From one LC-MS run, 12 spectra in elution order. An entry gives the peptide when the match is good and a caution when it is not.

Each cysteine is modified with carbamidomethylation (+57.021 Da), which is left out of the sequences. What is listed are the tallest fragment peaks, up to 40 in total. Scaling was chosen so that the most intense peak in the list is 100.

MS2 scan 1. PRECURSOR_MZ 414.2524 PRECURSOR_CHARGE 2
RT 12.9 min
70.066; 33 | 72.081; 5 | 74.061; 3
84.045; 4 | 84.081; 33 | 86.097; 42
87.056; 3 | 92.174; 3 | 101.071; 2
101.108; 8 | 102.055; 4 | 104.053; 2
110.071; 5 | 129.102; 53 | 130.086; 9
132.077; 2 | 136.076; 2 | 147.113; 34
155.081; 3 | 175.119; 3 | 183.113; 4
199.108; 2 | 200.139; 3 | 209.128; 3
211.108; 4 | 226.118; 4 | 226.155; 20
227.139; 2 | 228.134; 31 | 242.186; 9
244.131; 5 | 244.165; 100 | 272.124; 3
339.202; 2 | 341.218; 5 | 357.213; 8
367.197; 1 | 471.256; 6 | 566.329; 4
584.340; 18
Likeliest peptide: SGLVNLPK
ID confidence: 65%
Not ruled out: LNLKDPK, probability 15%
Different peptides fit this precursor.
Neutral mass: 826.490 Da
Explained peaks (best match):
70.066 → immonium P
72.081 → immonium V
84.081 → immonium K-NH3
86.097 → immonium L/I
87.056 → immonium N
101.108 → immonium K
129.102 → y1-H2O
130.086 → y1-NH3
147.113 → y1
200.139 → internal-NL-CO
226.155 → y2-H2O
227.139 → y2-NH3
228.134 → internal-NL
244.165 → y2
339.202 → b4-H2O
357.213 → b4
471.256 → b5
566.329 → b6-H2O
584.340 → b6

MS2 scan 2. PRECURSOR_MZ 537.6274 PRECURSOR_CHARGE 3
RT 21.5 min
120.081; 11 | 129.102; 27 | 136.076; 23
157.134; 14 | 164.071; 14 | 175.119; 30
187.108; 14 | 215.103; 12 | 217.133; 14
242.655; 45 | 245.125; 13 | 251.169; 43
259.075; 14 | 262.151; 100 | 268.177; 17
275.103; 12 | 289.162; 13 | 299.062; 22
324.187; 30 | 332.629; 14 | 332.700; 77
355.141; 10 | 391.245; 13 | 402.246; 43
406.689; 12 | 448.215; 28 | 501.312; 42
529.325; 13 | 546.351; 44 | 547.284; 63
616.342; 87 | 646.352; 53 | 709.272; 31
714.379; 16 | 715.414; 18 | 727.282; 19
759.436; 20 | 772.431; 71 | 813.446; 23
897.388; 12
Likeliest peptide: unknown
Neutral mass: 1609.860 Da
Seems to contain ions of: EM[Oxidation]AHQNIGVDVLNR [z=3] - y1 175.119, y2 289.162, y3 402.246, y4 501.312, y5 616.342, y6 715.414, b6 727.282, y7 772.431, b8 897.388

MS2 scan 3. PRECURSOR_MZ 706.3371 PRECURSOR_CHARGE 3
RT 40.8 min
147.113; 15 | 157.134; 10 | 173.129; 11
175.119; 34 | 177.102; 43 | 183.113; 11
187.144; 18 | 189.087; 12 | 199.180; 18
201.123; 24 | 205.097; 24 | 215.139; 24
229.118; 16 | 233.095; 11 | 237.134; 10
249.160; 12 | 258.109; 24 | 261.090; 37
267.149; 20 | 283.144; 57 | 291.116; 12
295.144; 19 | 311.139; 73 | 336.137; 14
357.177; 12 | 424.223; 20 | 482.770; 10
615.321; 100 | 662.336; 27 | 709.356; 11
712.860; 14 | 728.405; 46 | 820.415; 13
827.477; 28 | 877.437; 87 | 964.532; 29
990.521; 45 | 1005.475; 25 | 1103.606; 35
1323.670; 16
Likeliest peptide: no peptide assigned
Neutral mass: 2115.989 Da

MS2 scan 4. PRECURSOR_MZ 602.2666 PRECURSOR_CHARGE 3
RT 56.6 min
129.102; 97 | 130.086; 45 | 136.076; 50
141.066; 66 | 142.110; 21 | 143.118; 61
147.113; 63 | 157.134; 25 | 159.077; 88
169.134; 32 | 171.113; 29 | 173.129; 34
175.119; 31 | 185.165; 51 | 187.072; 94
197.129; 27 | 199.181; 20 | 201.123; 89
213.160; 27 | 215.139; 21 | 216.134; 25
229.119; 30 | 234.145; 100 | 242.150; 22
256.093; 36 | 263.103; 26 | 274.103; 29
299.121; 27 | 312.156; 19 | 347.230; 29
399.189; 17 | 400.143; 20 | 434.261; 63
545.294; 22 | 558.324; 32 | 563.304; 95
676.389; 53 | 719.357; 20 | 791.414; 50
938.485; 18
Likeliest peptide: none found
Neutral mass: 1803.778 Da

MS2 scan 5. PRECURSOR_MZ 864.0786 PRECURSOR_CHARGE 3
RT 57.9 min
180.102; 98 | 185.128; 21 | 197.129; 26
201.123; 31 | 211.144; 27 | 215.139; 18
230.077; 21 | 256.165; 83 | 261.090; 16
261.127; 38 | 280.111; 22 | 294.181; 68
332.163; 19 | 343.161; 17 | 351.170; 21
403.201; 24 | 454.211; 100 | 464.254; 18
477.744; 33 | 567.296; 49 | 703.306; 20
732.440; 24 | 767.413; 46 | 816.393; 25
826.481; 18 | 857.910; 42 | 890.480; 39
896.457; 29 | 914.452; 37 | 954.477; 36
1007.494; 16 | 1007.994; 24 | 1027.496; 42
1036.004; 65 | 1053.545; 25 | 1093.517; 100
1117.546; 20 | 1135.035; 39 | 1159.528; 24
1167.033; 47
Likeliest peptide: unidentified
Neutral mass: 2589.214 Da

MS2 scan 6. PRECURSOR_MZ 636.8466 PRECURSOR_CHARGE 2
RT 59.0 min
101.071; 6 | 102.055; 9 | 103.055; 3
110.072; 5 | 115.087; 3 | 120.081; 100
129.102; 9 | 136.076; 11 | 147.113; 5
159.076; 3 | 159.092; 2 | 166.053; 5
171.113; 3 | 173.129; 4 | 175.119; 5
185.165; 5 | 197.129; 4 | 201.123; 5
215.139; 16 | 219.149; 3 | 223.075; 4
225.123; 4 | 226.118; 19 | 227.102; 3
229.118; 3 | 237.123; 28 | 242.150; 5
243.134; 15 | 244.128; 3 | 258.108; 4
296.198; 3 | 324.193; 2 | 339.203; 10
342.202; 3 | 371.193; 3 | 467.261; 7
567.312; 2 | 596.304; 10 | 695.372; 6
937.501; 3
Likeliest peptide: IADGLSAAERAAK
ID confidence: 45%
Not ruled out: none found
Neutral mass: 1271.679 Da
Explained peaks:
102.055 → immonium E
129.102 → y1-H2O
147.113 → y1
201.123 → y2-NH3

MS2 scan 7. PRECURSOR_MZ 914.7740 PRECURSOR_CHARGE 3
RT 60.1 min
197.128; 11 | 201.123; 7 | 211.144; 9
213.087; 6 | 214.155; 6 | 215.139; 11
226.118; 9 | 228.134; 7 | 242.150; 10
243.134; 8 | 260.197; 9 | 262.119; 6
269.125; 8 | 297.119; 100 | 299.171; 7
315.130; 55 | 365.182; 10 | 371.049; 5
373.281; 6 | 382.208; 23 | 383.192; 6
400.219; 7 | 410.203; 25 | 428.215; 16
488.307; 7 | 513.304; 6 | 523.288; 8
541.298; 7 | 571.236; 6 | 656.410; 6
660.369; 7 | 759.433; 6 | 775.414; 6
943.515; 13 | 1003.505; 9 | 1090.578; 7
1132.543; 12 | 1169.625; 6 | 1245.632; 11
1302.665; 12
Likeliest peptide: unassigned
Neutral mass: 2741.300 Da

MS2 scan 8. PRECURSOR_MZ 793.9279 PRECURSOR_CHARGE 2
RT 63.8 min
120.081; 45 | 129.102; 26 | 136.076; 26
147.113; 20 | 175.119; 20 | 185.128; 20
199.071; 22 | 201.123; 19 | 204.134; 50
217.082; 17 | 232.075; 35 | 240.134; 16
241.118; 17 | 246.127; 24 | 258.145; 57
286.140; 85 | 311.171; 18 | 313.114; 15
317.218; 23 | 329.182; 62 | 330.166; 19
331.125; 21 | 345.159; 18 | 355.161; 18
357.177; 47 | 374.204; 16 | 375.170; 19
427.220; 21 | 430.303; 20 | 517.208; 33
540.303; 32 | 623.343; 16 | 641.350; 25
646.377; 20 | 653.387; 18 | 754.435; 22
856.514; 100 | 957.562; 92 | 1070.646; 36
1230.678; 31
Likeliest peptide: unidentified
Neutral mass: 1585.841 Da

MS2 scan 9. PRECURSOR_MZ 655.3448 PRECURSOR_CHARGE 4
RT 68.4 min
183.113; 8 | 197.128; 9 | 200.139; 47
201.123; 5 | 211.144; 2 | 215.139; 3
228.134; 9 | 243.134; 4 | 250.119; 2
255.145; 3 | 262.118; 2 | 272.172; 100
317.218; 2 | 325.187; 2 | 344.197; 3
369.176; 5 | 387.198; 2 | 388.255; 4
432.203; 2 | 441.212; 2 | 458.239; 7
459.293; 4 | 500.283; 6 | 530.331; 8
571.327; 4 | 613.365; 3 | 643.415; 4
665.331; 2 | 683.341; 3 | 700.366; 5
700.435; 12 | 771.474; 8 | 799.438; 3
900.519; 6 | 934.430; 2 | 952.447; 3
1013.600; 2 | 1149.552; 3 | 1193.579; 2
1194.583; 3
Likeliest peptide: unknown
Neutral mass: 2617.350 Da
Seems to contain ions of: ISGYMLESALEAGLAAAGLK [z=3] - b2 201.123, y3 317.218, y4 388.255, y5 459.293, y6 530.331, y7 643.415, b6 665.331, y8 700.435, y9 771.474, y10 900.519, b9 952.447, y11 1013.600

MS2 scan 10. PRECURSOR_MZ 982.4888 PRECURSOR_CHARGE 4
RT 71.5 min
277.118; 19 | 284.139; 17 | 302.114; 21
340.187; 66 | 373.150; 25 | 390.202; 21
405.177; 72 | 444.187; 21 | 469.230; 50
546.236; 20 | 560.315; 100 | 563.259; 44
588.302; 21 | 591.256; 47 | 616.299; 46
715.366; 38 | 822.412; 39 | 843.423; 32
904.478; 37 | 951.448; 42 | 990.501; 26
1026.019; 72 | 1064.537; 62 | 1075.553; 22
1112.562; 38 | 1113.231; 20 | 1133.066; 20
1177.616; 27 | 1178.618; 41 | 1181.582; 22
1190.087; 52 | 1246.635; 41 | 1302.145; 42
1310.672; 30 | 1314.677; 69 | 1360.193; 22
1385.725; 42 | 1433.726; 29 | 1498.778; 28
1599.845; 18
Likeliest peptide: not identified
Neutral mass: 3925.926 Da

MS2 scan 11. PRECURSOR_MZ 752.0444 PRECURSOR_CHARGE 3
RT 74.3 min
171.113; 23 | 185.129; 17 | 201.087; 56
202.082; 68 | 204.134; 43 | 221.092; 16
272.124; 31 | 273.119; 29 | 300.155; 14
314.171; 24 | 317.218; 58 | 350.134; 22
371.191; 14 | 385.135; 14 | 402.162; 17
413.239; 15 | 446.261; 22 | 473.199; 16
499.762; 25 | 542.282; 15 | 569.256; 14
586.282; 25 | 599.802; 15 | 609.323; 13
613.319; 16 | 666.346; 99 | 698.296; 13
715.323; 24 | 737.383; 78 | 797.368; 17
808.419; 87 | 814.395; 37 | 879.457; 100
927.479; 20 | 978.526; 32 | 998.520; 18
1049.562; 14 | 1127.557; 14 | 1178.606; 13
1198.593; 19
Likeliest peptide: unknown
Neutral mass: 2253.111 Da

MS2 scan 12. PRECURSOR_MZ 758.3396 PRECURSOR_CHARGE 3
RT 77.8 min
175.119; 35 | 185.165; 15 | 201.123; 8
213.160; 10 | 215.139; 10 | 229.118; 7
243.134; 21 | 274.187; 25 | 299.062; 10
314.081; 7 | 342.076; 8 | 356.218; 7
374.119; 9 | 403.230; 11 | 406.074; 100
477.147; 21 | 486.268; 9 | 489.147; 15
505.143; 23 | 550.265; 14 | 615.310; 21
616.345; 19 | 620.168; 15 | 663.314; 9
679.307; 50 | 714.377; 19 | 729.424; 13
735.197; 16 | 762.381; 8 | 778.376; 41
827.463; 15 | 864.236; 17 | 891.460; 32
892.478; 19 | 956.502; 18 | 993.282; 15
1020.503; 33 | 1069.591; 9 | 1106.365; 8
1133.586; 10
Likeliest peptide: no reliable match
Neutral mass: 2271.997 Da

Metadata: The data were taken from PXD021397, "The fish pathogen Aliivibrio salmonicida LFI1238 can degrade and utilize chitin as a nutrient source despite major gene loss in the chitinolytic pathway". The sample material stems from Aliivibrio salmonicida LFI1238. The study tests whether the fish pathogen Aliivibrio salmonicida LFI1238 can degrade and use chitin despite gene decay in its chitinolytic pathway. Proteomics was done on cultures grown on beta-chitin as the sole carbon source, split into supernatant, cell pellet and substrate-bound fractions, to detect the chitinase and lytic polysaccharide monooxygenases. Sample details: strain: LFI1238; medium: minimal medium with 1% beta-chitin as sole carbon source; time: mid-exponential phase. Digestion protease: trypsin. Peptides were fragmented with HCD and the spectra were recorded on Q Exactive.